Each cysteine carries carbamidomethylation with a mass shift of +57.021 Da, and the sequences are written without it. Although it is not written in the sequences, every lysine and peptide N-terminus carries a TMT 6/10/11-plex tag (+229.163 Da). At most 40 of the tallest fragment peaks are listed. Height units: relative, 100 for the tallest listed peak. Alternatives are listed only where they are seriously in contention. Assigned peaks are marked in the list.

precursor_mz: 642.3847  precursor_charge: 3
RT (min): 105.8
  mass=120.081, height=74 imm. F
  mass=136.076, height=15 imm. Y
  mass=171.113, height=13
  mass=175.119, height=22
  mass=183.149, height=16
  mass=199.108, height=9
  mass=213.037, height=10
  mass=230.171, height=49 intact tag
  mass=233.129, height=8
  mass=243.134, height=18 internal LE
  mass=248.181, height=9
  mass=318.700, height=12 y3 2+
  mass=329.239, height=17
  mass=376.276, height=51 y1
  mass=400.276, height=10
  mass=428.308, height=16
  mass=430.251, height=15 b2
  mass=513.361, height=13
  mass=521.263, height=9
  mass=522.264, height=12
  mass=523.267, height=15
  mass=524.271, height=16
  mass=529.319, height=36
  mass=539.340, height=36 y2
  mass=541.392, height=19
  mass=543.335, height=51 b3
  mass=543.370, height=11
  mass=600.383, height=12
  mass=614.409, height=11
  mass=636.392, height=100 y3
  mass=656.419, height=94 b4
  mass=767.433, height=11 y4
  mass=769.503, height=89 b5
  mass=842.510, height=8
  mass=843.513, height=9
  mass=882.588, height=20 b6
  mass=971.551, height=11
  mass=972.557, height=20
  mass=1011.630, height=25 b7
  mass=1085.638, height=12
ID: EALILLEFMPYK
Posterior probability: 90%
Elemental formula: C87[13C]8H151N15[15N]2O22S | Calculated mass: 1924.1149 Da | Matched intensity: 66% | Backbone bonds with an ion: 10 of 11 | Source protein: Large ribosomal subunit protein uL22 (rplV, Q31L12) | Residues: 37-48 | Measured neutral mass: 1924.132 Da | Order not fixed by the main ion series: E1-A2

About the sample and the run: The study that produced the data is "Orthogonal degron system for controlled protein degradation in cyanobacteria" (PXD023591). The origin of the sample is Synechococcus elongatus PCC 7942 = FACHB-805. Recorded for this sample: strain: PCC 7942; method: TMT labelling, nanoLC-MS/MS Q Exactive HF-X, HCD DDA; mixed conditions: uninduced, 2 h induced, 4 h induced degron system (3 replicates each). The enzyme used for digestion was trypsin.